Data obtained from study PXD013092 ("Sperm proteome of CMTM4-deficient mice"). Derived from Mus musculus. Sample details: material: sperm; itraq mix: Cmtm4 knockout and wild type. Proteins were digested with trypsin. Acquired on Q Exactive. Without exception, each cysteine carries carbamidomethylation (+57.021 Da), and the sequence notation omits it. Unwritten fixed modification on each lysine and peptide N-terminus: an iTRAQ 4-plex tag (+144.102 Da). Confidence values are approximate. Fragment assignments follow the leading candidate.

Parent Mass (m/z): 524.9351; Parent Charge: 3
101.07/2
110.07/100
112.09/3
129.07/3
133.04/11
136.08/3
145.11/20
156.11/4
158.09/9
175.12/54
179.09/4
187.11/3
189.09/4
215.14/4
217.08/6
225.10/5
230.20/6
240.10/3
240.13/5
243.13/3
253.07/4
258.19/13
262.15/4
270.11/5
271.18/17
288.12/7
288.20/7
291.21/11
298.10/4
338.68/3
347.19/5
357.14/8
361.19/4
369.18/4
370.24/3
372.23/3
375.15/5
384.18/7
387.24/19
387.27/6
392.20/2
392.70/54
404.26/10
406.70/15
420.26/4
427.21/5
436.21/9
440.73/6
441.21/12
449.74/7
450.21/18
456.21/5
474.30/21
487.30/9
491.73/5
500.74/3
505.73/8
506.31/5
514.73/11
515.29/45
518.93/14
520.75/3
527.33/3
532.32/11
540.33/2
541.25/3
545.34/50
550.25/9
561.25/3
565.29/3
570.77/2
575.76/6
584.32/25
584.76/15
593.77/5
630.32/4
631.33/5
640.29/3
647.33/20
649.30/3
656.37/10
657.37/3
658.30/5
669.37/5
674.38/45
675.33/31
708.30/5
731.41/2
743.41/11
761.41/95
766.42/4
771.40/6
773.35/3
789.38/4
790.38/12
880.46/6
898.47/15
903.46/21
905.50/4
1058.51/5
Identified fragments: 175.12 -> y1 +R, 288.20 -> y2 +L, 387.27 -> y3 +V, 474.30 -> y4 +S, 545.34 -> y5 +A, 674.38 -> y6 +E, 761.41 -> y7 +S, 898.47 -> y8 +H, 449.74 -> y8++, 1058.51 -> y9 +C, 658.30 -> y11++ +EQ, 258.19 -> b1 +L, 387.24 -> b2 +E, 515.29 -> b3 +Q, 675.33 -> b4 +C, 406.70 -> b5++ +H, 450.21 -> b6++ +S, 514.73 -> b7++ +E, 550.25 -> b8++ +A, 593.77 -> b9++ +S, 158.09 -> y1-NH3, 271.18 -> y2-NH3, 370.24 -> y3-NH3, 527.33 -> y5-H2O, 656.37 -> y6-H2O, 743.41 -> y7-H2O, 880.46 -> y8-H2O, 440.73 -> y8-H2O++, 520.75 -> y9-H2O++, 649.30 -> y11-H2O++, 441.21 -> b6-H2O++, 505.73 -> b7-H2O++, 541.25 -> b8-H2O++, 584.76 -> b9-H2O++, 230.20 -> a1, 487.30 -> a3, 647.33 -> a4, 518.93 -> p-H2O+++, 187.11 -> int SV, 189.09 -> int SE-CO, 217.08 -> int SE, 225.10 -> int HS, 288.12 -> int SEA, 298.10 -> int CH, 375.15 -> int SEAS, 101.07 -> immonium Q, 110.07 -> immonium H, 112.09 -> immonium R-NH3, 133.04 -> immonium C(cam), 145.11 -> whole tag
Interpretation: LEQCHSEASVLR
How sure: confident, 99%
PTMs: only the fixed ones | Calculated monoisotopic mass: 1571.7848 Da | Backbone bonds with an ion: 11 of 11 | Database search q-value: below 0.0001 | Stretches of unproven order: none